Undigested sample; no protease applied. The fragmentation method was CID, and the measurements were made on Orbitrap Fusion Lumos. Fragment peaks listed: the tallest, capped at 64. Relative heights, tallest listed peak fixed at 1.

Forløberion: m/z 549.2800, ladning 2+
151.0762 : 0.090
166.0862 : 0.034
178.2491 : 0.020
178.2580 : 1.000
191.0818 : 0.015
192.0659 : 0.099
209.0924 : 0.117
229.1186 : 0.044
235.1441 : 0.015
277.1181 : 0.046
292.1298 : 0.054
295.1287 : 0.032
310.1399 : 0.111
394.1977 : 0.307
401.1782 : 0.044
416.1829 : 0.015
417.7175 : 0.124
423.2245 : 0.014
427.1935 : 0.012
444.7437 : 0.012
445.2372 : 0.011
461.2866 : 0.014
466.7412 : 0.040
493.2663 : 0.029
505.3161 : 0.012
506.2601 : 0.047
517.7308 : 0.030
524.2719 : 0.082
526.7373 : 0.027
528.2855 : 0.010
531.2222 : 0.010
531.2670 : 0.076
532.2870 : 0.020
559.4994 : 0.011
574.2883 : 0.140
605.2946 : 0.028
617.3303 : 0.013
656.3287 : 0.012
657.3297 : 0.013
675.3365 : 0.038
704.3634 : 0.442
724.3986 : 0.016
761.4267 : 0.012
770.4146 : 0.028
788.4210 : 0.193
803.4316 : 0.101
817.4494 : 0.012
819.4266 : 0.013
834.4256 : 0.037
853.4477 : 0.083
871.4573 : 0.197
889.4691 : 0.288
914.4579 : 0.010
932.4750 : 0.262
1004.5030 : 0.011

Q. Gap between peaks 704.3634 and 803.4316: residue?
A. Delta = 99.0682; match: valine (V) (residue mass 99.0684).

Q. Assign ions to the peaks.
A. {"y1": 166.0862, "y2": 295.1287, "y3": 394.1977, "y4": 493.2663, "y5": 656.3287, "b5": 605.2946, "b6": 704.3634, "b7": 803.4316, "b8": 932.4750, "y2-H2O": 277.1181, "b8-H2O": 914.4579}

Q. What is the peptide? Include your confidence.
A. EAIQYVVEF
Certainty: almost certain